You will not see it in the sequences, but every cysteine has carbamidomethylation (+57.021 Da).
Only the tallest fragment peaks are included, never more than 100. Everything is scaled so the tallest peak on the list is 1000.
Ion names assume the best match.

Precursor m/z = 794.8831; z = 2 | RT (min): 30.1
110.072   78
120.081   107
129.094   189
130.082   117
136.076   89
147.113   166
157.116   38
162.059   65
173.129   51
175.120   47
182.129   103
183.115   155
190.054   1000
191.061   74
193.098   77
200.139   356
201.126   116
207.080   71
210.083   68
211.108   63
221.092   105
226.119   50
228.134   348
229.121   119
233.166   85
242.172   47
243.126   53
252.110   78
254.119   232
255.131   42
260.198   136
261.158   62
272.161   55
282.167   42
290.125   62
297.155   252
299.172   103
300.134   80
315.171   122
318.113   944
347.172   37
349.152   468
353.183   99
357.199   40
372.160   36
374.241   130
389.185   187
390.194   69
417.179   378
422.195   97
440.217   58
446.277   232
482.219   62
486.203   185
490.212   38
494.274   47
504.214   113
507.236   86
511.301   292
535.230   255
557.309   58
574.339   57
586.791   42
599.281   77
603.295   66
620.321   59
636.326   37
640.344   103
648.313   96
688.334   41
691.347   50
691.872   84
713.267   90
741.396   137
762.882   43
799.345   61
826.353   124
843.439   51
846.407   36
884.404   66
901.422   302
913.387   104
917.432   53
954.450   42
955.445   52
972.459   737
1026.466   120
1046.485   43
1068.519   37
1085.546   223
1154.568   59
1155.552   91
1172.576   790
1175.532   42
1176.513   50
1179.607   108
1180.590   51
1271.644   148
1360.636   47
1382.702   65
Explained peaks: y1 (147.113); y2 (260.198); y3 (374.241); y4 (511.301); y5 (640.344); y6 (741.396); y7 (901.422); y8 (972.459); y9 (1085.546); y10 (1172.576); y10^2+ (586.791); y11 (1271.644); y11^2+ (636.326); b1 (190.054); b2 (318.113); b3 (417.179); b4 (504.214); b6 (688.334); y4-NH3 (494.274); y7-NH3 (884.404); y8-H2O (954.450); y9-NH3 (1068.519); y10-H2O (1154.568); y10-NH3 (1155.552); y12-H2O^2+ (691.347); b3-CH4SO (353.183); b4-CH4SO (440.217); b4-H2O (486.203); a1 (162.059); a3 (389.185); precursor-CH4SO^2+ (762.882); internal-SI-CO (173.129); internal-SI-H2O (183.115); internal-QV-CO (200.139); internal-SI (201.126); internal-QV (228.134); internal-HN (252.110); internal-SIA (272.161); imm. H (110.072)
Ranked matches:
- [Acetyl]-M[Oxidation]QVSIACTEHNLK | near certain, 99%
Modifications: acetylation on the N-terminus and oxidation on M1
Molecular formula: C65H109N19O23S2
Explained intensity: 59%
Protein: Voltage-gated potassium channel subunit beta-1 (Kcnab1, P63143)
Measured neutral mass: 1587.752 Da
Order not shown by the fragments: none

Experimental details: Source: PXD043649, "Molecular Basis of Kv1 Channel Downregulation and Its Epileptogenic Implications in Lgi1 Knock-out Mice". The sample under study is from Mus musculus. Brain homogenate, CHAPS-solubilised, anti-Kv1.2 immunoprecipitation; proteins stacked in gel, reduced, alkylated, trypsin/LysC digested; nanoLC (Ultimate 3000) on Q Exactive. The sample: extract: anti-Kv1.2 immunoprecipitate (CHAPS-solubilised). The proteins underwent trypsin digestion. Source instrument: Q Exactive.